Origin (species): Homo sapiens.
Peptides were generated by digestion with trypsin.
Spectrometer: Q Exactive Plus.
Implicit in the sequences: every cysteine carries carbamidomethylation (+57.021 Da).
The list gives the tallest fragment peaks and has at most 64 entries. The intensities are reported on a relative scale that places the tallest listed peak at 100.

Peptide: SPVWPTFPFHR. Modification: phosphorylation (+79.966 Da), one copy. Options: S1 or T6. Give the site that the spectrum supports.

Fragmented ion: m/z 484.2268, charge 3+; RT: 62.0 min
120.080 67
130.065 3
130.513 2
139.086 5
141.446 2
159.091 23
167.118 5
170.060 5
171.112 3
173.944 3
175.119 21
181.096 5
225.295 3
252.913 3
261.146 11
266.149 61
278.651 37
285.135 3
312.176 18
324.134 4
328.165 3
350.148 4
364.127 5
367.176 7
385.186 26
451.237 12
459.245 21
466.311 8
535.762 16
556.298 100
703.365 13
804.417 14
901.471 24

Localization to S1 is in line with y7^2 at 451.237, y6 at 804.417 and y7 at 901.471; localization to T6 is not. The answer is S1, corresponding to S[+79.9663]PVWPTFPFHR.

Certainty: 99%
What each peak is: y1 = 175.119, y2 = 312.176, y3 = 459.245, y4 = 556.298, y4^2 = 278.651, y5 = 703.365, y6 = 804.417, y7 = 901.471, y7^2 = 451.237, b3 = 364.127, y8-NH3^2 = 535.762, b3-H3PO4 = 266.149, FH internal = 285.135, WPT-H2O internal = 367.176, WPT internal = 385.186, imm. F = 120.080, imm. W = 159.091